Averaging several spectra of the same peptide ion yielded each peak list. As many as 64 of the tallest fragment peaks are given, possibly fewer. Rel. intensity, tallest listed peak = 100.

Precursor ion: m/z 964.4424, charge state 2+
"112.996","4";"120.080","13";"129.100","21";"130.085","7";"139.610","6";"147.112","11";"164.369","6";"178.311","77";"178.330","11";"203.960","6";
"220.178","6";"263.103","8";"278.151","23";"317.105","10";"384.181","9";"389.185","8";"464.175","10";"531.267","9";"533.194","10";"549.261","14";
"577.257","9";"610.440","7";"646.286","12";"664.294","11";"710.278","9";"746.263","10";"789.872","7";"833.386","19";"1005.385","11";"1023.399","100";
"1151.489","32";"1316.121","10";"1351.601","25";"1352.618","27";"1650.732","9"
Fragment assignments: immonium F at 120.080, y1-H2O at 129.100, y1-NH3 at 130.085, y1 at 147.112, b2 at 263.103, y2 at 278.151, int DSGG at 317.105, y3-H2O at 389.185, b5 at 464.175, a6 at 549.261, b6 at 577.257, b7-H2O at 646.286, b7 at 664.294, y6 at 710.278, y15++ at 789.872, y16++ at 833.386, y9-H2O at 1005.385, y9 at 1023.399, y10 at 1151.489, y12 at 1351.601, y12 isotope at 1352.618, b16 at 1650.732
Best hit: FDSGGISIKPSEGMDEMK
Confidence: confident
Monoisotopic mass: 1926.8703 Da
Bonds covered: 10 of 17
Protein match: Cytosol aminopeptidase (pepA, P68767)
Position in protein: 274-291
Taxon: Escherichia coli

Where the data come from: The sample derives from Escherichia coli. The fragments were produced by HCD.